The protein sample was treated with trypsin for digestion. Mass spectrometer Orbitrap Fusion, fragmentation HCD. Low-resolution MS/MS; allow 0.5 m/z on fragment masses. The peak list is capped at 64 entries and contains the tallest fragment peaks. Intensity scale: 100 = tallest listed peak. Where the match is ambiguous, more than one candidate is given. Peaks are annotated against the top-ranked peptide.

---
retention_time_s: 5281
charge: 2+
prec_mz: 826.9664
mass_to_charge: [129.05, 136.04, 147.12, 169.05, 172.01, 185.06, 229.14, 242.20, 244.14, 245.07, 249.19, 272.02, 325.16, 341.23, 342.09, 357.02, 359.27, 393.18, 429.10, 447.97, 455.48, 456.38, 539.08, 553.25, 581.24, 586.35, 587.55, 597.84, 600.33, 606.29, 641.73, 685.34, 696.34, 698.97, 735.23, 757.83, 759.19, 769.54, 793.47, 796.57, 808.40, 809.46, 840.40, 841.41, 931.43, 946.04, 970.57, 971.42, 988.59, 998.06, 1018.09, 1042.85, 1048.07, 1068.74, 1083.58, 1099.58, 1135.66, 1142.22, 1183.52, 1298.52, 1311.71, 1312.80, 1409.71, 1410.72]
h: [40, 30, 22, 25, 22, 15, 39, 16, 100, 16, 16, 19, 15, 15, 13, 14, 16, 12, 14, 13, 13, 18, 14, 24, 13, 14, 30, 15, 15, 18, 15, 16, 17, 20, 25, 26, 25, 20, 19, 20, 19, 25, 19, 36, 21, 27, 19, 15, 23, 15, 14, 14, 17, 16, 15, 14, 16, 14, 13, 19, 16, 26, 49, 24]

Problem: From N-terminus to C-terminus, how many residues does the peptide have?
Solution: Residues: 15.

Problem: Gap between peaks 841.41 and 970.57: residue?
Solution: The step is 129.16; glutamate (E) has residue mass 129.04 and matches it.

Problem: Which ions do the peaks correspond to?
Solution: y1-H2O (129.05), y1 (147.12), b2 (172.01), b3 (229.14), y2 (244.14), b4-NH3 (325.16), y3 (359.27), a5 (429.10), b6-NH3 (553.25), y5 (600.33), y7 (841.41), y8 (970.57), y9 (1083.58), y11 (1311.71), b13 (1409.71), b13 13C (1410.72)

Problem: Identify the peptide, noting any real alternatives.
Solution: NGGLDLIEQLIKDPK
ID confidence: confident

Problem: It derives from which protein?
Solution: histidine--tRNA ligase (hars2.L, A0A1L8GX00), residues 293 to 307 (shared; other genes: 1).

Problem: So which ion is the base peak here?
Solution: That peak, m/z 244.14, is y2: the last 2 residues (PK), charge 1+.

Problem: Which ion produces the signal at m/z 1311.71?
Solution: m/z 1311.71 is due to y11, that is, the last 11 residues (DLIEQLIKDPK), charge 1+.